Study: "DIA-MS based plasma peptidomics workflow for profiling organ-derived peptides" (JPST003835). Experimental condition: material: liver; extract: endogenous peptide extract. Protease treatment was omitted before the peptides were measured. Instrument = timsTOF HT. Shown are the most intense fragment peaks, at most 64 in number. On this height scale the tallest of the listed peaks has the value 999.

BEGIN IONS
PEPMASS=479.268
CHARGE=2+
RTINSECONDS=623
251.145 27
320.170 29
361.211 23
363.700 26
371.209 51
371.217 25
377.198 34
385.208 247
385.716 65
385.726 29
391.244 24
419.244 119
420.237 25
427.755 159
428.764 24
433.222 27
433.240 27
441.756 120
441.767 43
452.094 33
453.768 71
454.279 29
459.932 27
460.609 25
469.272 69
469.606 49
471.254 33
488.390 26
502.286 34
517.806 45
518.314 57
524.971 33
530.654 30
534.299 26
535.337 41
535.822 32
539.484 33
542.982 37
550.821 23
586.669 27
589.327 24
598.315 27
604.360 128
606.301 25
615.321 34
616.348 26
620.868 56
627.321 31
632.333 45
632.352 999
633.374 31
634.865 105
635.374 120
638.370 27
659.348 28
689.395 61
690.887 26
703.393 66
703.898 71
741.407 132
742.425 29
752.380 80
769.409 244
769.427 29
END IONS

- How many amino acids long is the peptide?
  8 residues long.

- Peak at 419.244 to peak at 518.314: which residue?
  The interval measures 99.070 and matches valine (V), residue mass 99.068.

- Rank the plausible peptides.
  RYVVNHLG
Estimated confidence: 0.99

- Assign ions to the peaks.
  638.370  y6
320.170  b2
419.244  b3
518.314  b4
632.352  b5
769.409  b6
385.208  b6^2
441.756  b7^2
251.145  b4-NH3^2
615.321  b5-NH3
752.380  b6-NH3
433.240  b7-NH3^2
391.244  a3
604.360  a5

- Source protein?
  NADH dehydrogenase [ubiquinone] 1 alpha subcomplex subunit 9, mitochondrial (Ndufa9, Q9DC69), residues 67 to 74.

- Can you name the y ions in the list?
  y6.

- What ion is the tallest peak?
  The identity of the m/z 632.352 peak is b5: the first 5 residues (RYVVN), charge 1+.